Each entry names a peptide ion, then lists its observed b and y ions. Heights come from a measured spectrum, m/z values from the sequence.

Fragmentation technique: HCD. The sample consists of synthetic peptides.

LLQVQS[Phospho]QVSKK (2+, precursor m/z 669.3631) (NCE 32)
147.11 43 y1
227.18 55 b2
275.21 17 y2
355.23 100 b3
362.24 41 y3
454.30 11 b4
461.31 14 y4
492.25 12 y8++
612.82 21 y10++
756.37 18 y6
983.49 45 y8

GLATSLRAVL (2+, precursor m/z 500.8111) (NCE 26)
132.10 20 y1
171.11 73 b2
231.17 5 y2
242.15 31 b3
343.20 14 b4
350.21 6 b7++
380.24 5 y7++
385.73 12 b8++
415.76 6 y8++
430.23 3 b5
435.26 7 b9++
458.31 11 y4
571.39 24 y5
658.42 70 y6
699.41 18 b7
759.47 88 y7
770.45 29 b8
830.51 100 y8
869.52 25 b9

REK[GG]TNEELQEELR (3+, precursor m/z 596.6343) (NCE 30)
175.12 18 y1
286.15 7 b2
288.20 24 y2
315.17 3 b4++
337.68 6 y5++
372.19 5 b5++
394.22 5 y6++
417.25 17 y3
436.71 16 b6++
501.24 18 b7++
528.29 8 b3
546.29 68 y4
557.78 9 b8++
629.34 11 b4
674.35 100 y5
743.38 13 b5
787.43 69 y6
872.42 15 b6
916.47 29 y7
1001.46 35 b7
1045.52 10 y8
1114.55 8 b8

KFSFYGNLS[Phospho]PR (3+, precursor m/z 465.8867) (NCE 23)
175.12 4 y1
272.17 43 y2
276.17 6 b2
276.63 14 y4++
333.65 6 y5++
362.16 5 y6++
363.20 5 b3
365.68 6 b6++
439.17 34 y3
443.69 3 y7++
510.27 100 b4
552.25 22 y4
666.30 14 y5
673.33 20 b5
723.32 27 y6
730.36 22 b6
844.40 20 b7

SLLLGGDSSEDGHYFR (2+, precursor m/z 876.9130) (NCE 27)
175.12 7 y1
201.12 42 b2
314.21 79 b3
322.19 9 y2
427.29 10 b4
484.31 3 b5
485.25 12 y3
541.33 2 b6
549.24 1 y9++
622.31 4 y4
635.26 6 y11++
656.36 4 b7
663.77 29 y12++
679.33 21 y5
720.31 59 y13++
743.39 2 b8
776.85 48 y14++
794.36 6 y6
833.40 5 y15++
923.40 7 y7
1010.43 12 y8
1074.49 3 b11
1097.46 24 y9
1212.49 10 y10
1268.58 5 b13
1269.51 26 y11
1326.53 100 y12
1431.64 3 b14
1439.62 33 y13
1552.70 5 y14
1578.71 1 b15

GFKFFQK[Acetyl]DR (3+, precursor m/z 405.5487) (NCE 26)
175.12 25 y1
205.10 9 b2
230.63 6 y3++
290.15 32 y2
294.66 1 y4++
314.17 1 b5++
333.19 5 b3
368.19 6 y5++
441.73 4 y6++
460.25 80 y3
480.26 20 b4
505.77 100 y7++
579.31 5 y8++
588.31 25 y4
627.33 14 b5
735.38 29 y5
755.39 3 b6
882.45 30 y6

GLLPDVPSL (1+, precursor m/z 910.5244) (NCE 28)
171.11 2 b2
219.13 3 y2
284.20 14 b3
316.19 100 y3
381.25 3 b4
415.26 12 y4
496.28 5 b5
595.34 76 b6
627.33 66 y6
692.40 2 b7
740.42 10 y7
779.43 1 b8

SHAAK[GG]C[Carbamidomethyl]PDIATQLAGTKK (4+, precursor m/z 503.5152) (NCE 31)
147.11 18 y1
217.14 4 y4++
225.10 46 b2
249.16 5 y7+++
252.66 15 y5++
275.21 8 y2
296.14 19 b3
305.16 7 b5++
309.20 5 y6++
367.17 16 b4
385.17 24 b6++
414.91 8 y12+++
433.28 60 y4
459.27 13 y9++
491.21 17 b8++
504.31 100 y5
515.82 6 y10++
547.76 28 b9++
573.33 8 y11++
583.27 39 b10++
609.31 14 b5
617.40 44 y6
621.86 64 y12++
633.80 36 b11++
697.83 30 b12++
701.87 11 y13++
754.37 7 b13++
769.34 14 b6
846.50 14 y8
917.54 13 y9
981.42 6 b8
1030.63 5 y10

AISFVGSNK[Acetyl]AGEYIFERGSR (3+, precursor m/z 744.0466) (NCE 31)
185.13 10 b2
272.16 5 b3
319.17 1 y3
475.27 2 y4
514.27 1 y8++
607.30 4 y10++
642.82 7 y11++
727.87 5 y12++
776.39 1 b8
784.89 6 y13++
828.41 14 y14++
856.92 100 y15++
906.46 40 y16++
979.99 15 y17++
1023.51 68 y18++
1027.53 1 y8

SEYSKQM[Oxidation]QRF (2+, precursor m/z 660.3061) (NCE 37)
217.08 100 b2
322.19 10 y2
380.15 19 b3
427.22 15 y6++
450.25 22 y3
467.18 5 b4
470.74 20 y7++
552.27 22 y8++
577.77 3 b9++
597.28 27 y4
616.79 4 y9++
723.33 7 b6
725.34 50 y5
853.43 25 y6
940.47 43 y7
1103.53 18 y8

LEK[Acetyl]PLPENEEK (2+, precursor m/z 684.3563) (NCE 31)
147.11 2 y1
243.13 11 b2
276.16 3 y2
405.20 1 y3
413.24 40 b3
478.24 3 y8++
510.29 1 b4
519.24 8 y4
563.29 27 y9++
623.38 1 b5
648.28 2 y5
745.34 78 y6
858.42 10 y7
955.47 100 y8
1125.58 9 y9

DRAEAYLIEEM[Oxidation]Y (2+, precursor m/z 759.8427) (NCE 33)
182.08 20 y1
272.14 4 b2
329.12 68 y2
343.17 3 b3
353.66 2 b6++
410.20 15 b7++
458.16 8 y3
466.75 10 b8++
472.22 16 b4
531.27 5 b9++
543.25 14 b5
587.20 3 y4
700.29 3 y5
706.32 43 b6
819.40 100 b7
932.48 69 b8
1061.53 43 b9
1190.57 31 b10
1337.60 2 b11